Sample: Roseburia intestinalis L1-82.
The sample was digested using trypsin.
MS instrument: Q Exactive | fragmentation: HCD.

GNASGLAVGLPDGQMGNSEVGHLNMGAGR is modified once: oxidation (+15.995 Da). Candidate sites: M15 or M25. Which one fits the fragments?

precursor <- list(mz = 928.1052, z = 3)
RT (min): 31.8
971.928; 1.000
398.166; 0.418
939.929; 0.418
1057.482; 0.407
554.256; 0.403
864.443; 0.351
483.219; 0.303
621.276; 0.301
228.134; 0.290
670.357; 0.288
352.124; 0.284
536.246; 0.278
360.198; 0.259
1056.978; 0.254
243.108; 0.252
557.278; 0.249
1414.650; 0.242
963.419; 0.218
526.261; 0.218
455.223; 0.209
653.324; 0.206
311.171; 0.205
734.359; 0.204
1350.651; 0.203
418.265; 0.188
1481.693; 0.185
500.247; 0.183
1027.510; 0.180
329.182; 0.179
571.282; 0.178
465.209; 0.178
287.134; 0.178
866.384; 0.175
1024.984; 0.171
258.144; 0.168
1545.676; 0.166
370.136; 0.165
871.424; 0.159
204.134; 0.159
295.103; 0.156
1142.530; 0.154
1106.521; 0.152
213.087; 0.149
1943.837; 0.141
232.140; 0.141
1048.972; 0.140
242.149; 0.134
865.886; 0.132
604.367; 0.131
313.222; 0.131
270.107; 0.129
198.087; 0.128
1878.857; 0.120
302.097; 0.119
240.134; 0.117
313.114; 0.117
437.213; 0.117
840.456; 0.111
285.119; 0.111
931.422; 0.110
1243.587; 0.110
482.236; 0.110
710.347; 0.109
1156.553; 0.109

Localization to M25 is in line with y6 at 621.276, y7 at 734.359 and y14 at 1414.650; localization to M15 is not. M25 carries the modification: GNASGLAVGLPDGQMGNSEVGHLNM[Oxidation]GAGR.

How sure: 98%
Annotation: internal PD (213.087); internal LN (228.134); y2 (232.140); internal SGL-H2O (240.134); internal GLA (242.149); b3 (243.108); internal SGL (258.144); internal PDG (270.107); b4-NH3 (313.114); internal ASGL (329.182); y4 (360.198); b5-NH3 (370.136); internal PDGQ (398.166); b6-H2O (482.236); b6-NH3 (483.219); b6 (500.247); b7-NH3 (554.256); y6-CH4SO (557.278); b7 (571.282); y6 (621.276); b8-NH3 (653.324); b8 (670.357); b9-NH3 (710.347); y7 (734.359); b10 (840.456); y9-CH4SO (864.443); y17^2+ (865.886); y17^2+ 13C (866.384); y8 (871.424); y19-CH4SO^2+ (939.929); y19-NH3^2+ (963.419); y19^2+ (971.928); b22^2+ (1024.984); y10 (1027.510); y21^2+ (1056.978); y21^2+ 13C (1057.482); y22^2+ (1106.521); y11 (1156.553); y12 (1243.587); b15-H2O (1350.651); y14 (1414.650); y15-CH4SO (1481.693); y15 (1545.676); y19-CH4SO (1878.857)